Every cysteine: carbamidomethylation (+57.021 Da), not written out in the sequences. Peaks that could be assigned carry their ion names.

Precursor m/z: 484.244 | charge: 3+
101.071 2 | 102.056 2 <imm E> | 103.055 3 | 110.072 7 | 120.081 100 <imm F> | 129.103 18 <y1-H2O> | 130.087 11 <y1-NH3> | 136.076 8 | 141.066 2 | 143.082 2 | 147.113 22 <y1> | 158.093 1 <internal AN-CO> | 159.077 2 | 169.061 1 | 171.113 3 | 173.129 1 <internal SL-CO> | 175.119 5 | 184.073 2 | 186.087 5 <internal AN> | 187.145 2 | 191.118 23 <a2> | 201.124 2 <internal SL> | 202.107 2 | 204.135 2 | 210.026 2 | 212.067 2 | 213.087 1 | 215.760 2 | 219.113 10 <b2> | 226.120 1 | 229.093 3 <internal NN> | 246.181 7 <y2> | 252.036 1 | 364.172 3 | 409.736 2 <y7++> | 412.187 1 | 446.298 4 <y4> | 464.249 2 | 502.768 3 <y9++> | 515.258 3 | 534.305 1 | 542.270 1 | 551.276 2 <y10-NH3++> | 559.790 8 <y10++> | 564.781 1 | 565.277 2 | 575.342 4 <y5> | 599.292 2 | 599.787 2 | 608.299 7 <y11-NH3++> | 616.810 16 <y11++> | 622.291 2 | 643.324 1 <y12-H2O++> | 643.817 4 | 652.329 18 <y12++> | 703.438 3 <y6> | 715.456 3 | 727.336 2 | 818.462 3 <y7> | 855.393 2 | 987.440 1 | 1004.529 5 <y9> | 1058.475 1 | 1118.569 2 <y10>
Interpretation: FANNGEDKESLVK, 0.99
PTMs: none
Chemical formula: C62H99N17O23
Matched intensity: 77%
Backbone bonds with an ion: 10 of 12
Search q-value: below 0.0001
Source protein: Elongation factor 3 (Esi_0003_0273, D7FW62)
Residues: 758-770
Protein's organism: Ectocarpus siliculosus

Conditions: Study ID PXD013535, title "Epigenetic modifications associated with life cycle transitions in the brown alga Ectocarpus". Source organism: Ectocarpus siliculosus. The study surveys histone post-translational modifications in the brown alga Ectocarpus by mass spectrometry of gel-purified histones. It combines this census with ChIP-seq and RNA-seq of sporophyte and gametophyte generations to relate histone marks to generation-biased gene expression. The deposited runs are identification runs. Experimental condition: strain: Ec32; material: histones from isolated nuclei; extract: acid-extracted histones, SDS-PAGE gel band, protease digest. The proteins had been digested by trypsin. Setup: Q Exactive HF-X, HCD.